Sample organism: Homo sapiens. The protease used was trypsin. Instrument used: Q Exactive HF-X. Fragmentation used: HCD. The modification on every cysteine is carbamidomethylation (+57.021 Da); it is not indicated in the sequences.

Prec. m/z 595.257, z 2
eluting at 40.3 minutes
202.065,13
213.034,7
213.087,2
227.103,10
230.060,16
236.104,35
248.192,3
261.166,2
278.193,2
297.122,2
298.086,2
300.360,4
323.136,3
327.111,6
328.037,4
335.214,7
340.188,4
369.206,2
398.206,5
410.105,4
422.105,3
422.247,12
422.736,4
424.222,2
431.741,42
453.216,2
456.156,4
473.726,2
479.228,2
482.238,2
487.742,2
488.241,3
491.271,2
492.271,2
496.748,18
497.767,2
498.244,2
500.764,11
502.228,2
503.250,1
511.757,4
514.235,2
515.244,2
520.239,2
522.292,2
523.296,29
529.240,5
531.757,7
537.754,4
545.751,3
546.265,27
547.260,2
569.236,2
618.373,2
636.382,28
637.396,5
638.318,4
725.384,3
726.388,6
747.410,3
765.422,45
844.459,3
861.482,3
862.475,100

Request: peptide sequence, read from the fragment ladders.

The precursor is at m/z 595.257, its charge is 2+, and its neutral mass is 1188.499 Da.

y ladder as read from the C-terminus, with water plus a proton (19.018) as the base:
y ion 278.193: +259.175 = a gap (residues unknown)
y ion 335.214: +57.021 = G
y ion 422.247: +87.033 = S
y ion 523.296: +101.049 = T
y ion 636.382: +113.086 = L/I
y ion 765.422: +129.040 = E
y ion 862.475: +97.053 = P
From the last y ion to the intact peptide (MH+): 327.03 = a gap (residues unknown)

Partial sequence: [gap 327.03]PELTSG[gap 259.175]. Leu and Ile weigh the same, so both are written L.

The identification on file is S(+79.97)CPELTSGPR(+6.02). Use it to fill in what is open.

Gap 327.03 -> S(+79.97)C(+57.02) (327.029)
Gap 259.175 -> PR(+6.02) (259.174)
Calculated mass 1188.494 Da; observed 1188.499 Da.

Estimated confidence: secure
Fragment annotation:
278.193 → y2+
335.214 → y3+
422.247 → y4+
523.296 → y5+
636.382 → y6+
765.422 → y7+
862.475 → y8+
431.741 → y8++
511.757 → y9++
328.037 → b2+
261.166 → y2-NH3+
618.373 → y6-H2O+
747.410 → y7-H2O+
844.459 → y8-H2O+
422.736 → y8-H2O++
230.060 → b2-H3PO4+
327.111 → b3-H3PO4+
456.156 → b4-H3PO4+
569.236 → b5-H3PO4+
546.265 → parent-H3PO4++
227.103 → int(PE)
340.188 → int(PEL)